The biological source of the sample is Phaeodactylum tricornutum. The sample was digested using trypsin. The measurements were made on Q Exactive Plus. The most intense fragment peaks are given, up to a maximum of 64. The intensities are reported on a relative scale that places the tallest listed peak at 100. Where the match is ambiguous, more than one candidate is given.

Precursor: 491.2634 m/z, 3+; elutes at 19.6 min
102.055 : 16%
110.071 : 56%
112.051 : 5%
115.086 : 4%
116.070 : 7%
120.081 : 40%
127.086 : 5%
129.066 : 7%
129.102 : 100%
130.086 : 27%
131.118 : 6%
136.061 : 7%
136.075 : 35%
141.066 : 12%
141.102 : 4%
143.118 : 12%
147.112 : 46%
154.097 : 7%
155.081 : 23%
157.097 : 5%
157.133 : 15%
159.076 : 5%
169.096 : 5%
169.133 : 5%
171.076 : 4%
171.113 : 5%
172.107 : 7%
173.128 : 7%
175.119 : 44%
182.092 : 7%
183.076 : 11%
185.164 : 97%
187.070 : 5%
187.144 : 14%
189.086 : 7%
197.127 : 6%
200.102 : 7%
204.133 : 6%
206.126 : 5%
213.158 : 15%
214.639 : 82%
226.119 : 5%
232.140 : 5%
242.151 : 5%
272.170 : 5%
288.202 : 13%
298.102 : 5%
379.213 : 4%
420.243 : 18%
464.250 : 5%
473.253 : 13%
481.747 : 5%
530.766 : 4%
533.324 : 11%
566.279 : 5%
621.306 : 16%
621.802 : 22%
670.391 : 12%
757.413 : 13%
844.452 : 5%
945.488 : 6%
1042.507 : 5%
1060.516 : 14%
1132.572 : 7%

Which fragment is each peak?
  147.112 y1
  420.243 y4
  533.324 y5
  670.391 y6
  757.413 y7
  379.213 y7 2+
  844.452 y8
  945.488 y9
  473.253 y9 2+
  1060.516 y10
  530.766 y10 2+
  566.279 y11 2+
  213.158 b2
  129.102 y1-H2O
  130.086 y1-NH3
  464.250 y9-H2O 2+
  1042.507 y10-H2O
  621.306 y12-H2O 2+
  621.802 y12-NH3 2+
  185.164 a2
  110.071 immonium H

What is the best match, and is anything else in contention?
VIQADTSSHLSSVK
Posterior probability: 99%
Alternatives: none in contention

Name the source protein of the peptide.
RNA helicase (PTTT1_LOCUS26419, A0A8J9TE44), residues 4 to 17.